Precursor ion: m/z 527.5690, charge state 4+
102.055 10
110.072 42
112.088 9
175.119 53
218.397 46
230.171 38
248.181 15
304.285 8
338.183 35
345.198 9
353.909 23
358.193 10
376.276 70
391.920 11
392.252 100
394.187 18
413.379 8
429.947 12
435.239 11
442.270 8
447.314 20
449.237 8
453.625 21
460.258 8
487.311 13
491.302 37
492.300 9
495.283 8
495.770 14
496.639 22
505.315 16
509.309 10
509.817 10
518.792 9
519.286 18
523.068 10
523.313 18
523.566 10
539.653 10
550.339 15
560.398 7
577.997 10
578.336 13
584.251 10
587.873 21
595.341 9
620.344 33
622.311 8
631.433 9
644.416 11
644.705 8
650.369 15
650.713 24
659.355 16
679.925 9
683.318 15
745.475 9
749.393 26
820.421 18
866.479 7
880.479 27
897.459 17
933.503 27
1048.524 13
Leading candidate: (tmt)-K(tmt)K(tmt)DDIAEEDK(tmt), 99%
Modified residues: a TMT 6/10/11-plex tag on the N-terminus, a TMT 6/10/11-plex tag on K1, a TMT 6/10/11-plex tag on K2 and a TMT 6/10/11-plex tag on K10
Monoisotopic mass: 2106.2344 Da
Precursor error: +5.9 ppm
Neutral mass: 2106.247 Da
Stretches of unproven order: K1-D3
Ion assignments:
102.055 10 imm(E)
110.072 42 ?
112.088 9 ?
175.119 53 ?
218.397 46 ?
230.171 38 whole tag
248.181 15 ?
304.285 8 ?
338.183 35 ?
345.198 9 ?
353.909 23 b3+++
358.193 10 ?
376.276 70 y1+
391.920 11 ?
392.252 100 b4+++
394.187 18 ?
413.379 8 ?
429.947 12 b5+++
435.239 11 ?
442.270 8 ?
447.314 20 ?
449.237 8 ?
453.625 21 b6+++
460.258 8 ?
487.311 13 ?
491.302 37 y2+
492.300 9 ?
495.283 8 ?
495.770 14 ?
496.639 22 b7+++
505.315 16 ?
509.309 10 ?
509.817 10 ?
518.792 9 ?
519.286 18 ?
523.068 10 precursor-H2O++++
523.313 18 precursor-NH3++++
523.566 10 precursor-NH3++++ isotope
539.653 10 b8+++
550.339 15 ?
560.398 7 ?
577.997 10 b9+++
578.336 13 b9+++ isotope
584.251 10 ?
587.873 21 b4++
595.341 9 ?
620.344 33 y3+
622.311 8 ?
631.433 9 ?
644.416 11 b5++
644.705 8 ?
650.369 15 ?
650.713 24 ?
659.355 16 ?
679.925 9 b6++
683.318 15 ?
745.475 9 ?
749.393 26 y4+
820.421 18 y5+
866.479 7 b9++
880.479 27 ?
897.459 17 ?
933.503 27 y6+
1048.524 13 y7+

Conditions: Organism: Rattus norvegicus. The sample: material: adenohypophysis; multiplexed conditions: negative control and GnRH (gonadorelin) treated. Enzymatic digestion was performed using trypsin. Tandem mass spectra were obtained on Q Exactive HF by means of HCD fragmentation.